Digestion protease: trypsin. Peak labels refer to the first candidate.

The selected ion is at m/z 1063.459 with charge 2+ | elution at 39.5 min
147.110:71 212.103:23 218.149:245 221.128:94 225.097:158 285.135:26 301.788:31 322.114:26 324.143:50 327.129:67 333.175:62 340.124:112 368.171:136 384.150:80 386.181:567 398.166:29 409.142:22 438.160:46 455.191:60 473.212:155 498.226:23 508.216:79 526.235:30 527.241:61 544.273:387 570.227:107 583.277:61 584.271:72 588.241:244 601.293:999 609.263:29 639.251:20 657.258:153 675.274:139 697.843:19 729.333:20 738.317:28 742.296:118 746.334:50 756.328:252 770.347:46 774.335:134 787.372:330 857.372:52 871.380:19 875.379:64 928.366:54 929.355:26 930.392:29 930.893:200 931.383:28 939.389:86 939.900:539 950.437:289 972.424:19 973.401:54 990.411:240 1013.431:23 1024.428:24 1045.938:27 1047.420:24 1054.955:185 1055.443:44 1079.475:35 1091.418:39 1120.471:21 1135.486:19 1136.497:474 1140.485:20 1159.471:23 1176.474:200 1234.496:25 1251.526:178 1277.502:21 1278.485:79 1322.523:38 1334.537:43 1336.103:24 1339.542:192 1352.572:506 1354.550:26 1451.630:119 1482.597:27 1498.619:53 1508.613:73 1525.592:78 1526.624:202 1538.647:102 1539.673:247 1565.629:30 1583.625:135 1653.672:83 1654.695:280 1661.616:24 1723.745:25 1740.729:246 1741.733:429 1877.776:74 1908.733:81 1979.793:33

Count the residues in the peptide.
Its length is 19 residues.

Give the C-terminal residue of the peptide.
Lysine, written K.

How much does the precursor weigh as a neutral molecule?
2124.903 Da = 2 × (m/z − 1.00728).

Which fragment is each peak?
147.110: y_1, 212.103: internal PN, 218.149: y_2, 221.128: a_2, 225.097: internal HS, 285.135: internal FH, 322.114: internal HSD-H2O, 327.129: internal PND, 333.175: y_3, 340.124: internal HSD, 368.171: b_3-H2O, 384.150: internal GPND, 386.181: b_3, 398.166: internal PNDA, 473.212: b_4, 527.241: y_5-NH3, 544.273: y_5, 570.227: b_5-H2O, 583.277: y_6-H2O, 584.271: y_6-NH3, 588.241: b_5, 601.293: y_6, 657.258: b_6-H2O, 675.274: b_6, 756.328: b_7-H2O, 770.347: y_7-NH3, 774.335: b_7, 787.372: y_7, 857.372: b_8-H2O, 875.379: b_8, 930.392: y_17-H2O^2+, 930.893: y_17-NH3^2+, 939.389: y_17^2+, 950.437: y_8, 990.411: b_9, 1047.420: b_10, 1054.955: precursor-NH3^2+, 1079.475: y_9, 1136.497: y_10, 1176.474: b_11, 1234.496: y_11-NH3, 1251.526: y_11, 1339.542: b_12, 1352.572: y_12, 1451.630: y_13, 1538.647: y_14, 1653.672: y_15, 1740.729: y_16, 1741.733: y_16 13C, 1877.776: y_17, 1908.733: b_17, 1979.793: b_18

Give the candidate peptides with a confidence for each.
  TFHSDSVTDGEYWGPNDAK, 99%

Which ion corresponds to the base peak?
The peak at m/z 601.293 is assigned to y_6, which represents the last 6 residues (GPNDAK), charge 1+.

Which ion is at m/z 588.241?
The peak at m/z 588.241 comes from b_5, that is, the first 5 residues (TFHSD), charge 1+.

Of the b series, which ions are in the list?
b3, b4, b5, b6, b7, b8, b9, b10, b11, b12, b17 and b18.

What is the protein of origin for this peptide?
Methyltransferase (SMACR_09545, A0A8S8ZWZ3), residues 102 to 120.